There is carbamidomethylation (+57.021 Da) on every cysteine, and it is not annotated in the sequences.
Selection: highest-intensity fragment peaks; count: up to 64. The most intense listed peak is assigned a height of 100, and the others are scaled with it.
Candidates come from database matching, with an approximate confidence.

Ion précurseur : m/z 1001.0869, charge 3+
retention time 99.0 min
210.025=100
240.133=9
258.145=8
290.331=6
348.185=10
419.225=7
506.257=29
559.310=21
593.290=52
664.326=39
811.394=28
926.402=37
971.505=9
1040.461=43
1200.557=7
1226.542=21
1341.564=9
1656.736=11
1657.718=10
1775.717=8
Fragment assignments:
| m/z | ion |
|---|---|
| 348.19 | y3 +NSK |
| 419.23 | y4 +A |
| 506.26 | y5 +S |
| 593.29 | y6 +S |
| 664.33 | y7 +A |
| 811.39 | y8 +F |
| 1040.46 | y10 +ND |
| 1226.54 | y11 +W |
| 1341.56 | y12 +D |
| 559.31 | b5 |
| 971.51 | b9 |
| 1775.72 | b16 |
| 240.13 | EK-18 internal |
| 258.15 | EK internal |
Call: SIEKTPTDVNDDDDDDWNDFASSANSK (0.90)
PTMs: none; Chemical formula: C123H181N33O55; Monoisotopic mass: 3000.2381 Da; Precursor mass error: +0.3 ppm; Explained intensity: 63%; Backbone bonds with an ion: 11 of 26; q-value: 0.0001; Precursor neutral mass: 3000.239 Da

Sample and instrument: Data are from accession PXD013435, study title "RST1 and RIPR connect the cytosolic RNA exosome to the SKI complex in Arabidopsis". Sample: Arabidopsis thaliana. Conditions of this sample: strain: Col-0; material: flower buds. Digestion of the proteins employed trypsin. Instrument of acquisition: Q Exactive.